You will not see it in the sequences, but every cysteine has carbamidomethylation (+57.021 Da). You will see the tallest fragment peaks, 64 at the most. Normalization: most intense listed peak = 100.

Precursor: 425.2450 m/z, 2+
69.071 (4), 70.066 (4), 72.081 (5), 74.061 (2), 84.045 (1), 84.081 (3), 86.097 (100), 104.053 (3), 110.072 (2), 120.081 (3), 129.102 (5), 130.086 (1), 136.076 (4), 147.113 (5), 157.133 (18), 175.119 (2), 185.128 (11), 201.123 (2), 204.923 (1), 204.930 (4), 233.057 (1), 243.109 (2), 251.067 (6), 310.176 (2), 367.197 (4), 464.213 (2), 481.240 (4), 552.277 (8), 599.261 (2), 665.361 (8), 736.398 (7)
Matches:
1. IAIANGYK [medium]
2. IALANGYK [very low]
The sequence fits with Ile and with Leu.
Fragment ions, assuming the first: 84.081 -> imm. K-NH3, 86.097 -> imm. L/I, 129.102 -> y1-H2O, 130.086 -> y1-NH3, 136.076 -> imm. Y, 147.113 -> y1, 157.133 -> a2, 185.128 -> b2, 243.109 -> int ANG, 310.176 -> y2, 367.197 -> y3, 464.213 -> y4-NH3, 481.240 -> y4, 552.277 -> y5, 665.361 -> y6, 736.398 -> y7

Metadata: Peptides were generated by digestion with trypsin. Run on Q Exactive.